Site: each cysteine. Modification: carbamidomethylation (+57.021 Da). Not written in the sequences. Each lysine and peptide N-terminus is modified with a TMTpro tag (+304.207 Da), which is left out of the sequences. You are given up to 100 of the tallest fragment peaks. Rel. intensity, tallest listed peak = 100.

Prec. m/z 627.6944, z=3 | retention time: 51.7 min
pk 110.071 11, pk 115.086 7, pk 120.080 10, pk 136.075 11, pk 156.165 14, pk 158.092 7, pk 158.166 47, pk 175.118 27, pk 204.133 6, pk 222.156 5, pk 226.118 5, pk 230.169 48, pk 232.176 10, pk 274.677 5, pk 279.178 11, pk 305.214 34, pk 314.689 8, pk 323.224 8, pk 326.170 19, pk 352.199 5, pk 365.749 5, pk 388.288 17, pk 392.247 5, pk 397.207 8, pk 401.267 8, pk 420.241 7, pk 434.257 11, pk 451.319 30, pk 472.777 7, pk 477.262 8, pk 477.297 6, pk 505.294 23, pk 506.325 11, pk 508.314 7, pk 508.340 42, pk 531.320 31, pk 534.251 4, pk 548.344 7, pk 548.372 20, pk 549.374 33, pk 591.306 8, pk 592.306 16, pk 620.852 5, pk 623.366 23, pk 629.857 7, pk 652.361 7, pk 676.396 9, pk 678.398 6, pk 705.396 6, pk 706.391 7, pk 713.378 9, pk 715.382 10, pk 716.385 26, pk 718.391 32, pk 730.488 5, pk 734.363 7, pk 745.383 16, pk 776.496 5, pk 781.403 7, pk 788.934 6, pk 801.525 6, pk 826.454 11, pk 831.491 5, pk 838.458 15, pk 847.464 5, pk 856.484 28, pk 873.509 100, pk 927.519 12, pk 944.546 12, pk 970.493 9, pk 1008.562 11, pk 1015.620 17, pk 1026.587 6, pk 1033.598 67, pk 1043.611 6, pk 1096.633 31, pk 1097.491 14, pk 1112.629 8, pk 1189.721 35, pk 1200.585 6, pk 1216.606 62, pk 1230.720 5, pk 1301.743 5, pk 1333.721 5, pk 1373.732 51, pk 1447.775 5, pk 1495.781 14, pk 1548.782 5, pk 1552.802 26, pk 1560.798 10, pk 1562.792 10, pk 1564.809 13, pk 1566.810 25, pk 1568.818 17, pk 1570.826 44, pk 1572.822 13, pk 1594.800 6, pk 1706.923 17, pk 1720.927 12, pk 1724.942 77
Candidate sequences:
* SRPLN(+0.98)AVSQDGK | 0.95
Modifications: deamidation on N5 | Calculated monoisotopic mass: 1880.0613 Da | Explained intensity: 31% | Backbone bonds with an ion: 8 of 11 | Residues the ladder does not order: P3-N5, S8-Q9
Peak labels: b2++ (274.677) | cleaved tag (305.214) | b3-NH3++ (314.689) | internal PLN(+0.98) (326.170) | b1 (392.247) | internal PLN(+0.98)A (397.207) | y1 (451.319) | b6++ (472.777) | y2 (508.340) | b2-NH3 (531.320) | b2 (548.344) | b9-H2O++ (620.852) | y3 (623.366) | b9++ (629.857) | y5 (838.458) | b5-NH3 (856.484) | b5 (873.509) | b6-NH3 (927.519) | b6 (944.546) | y7 (1008.562) | a7 (1015.620) | b7-NH3 (1026.587) | b7 (1043.611) | b8-H2O (1112.629) | y10 (1333.721) | b10 (1373.732)

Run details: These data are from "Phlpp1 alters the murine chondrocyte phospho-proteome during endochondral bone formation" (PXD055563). The analysed material came from Mus musculus. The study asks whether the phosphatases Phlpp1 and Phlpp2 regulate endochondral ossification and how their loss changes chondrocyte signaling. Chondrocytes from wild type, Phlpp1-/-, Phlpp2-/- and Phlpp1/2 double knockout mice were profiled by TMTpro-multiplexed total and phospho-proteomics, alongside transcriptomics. Cleaved with trypsin. Spectra from Orbitrap Fusion Lumos.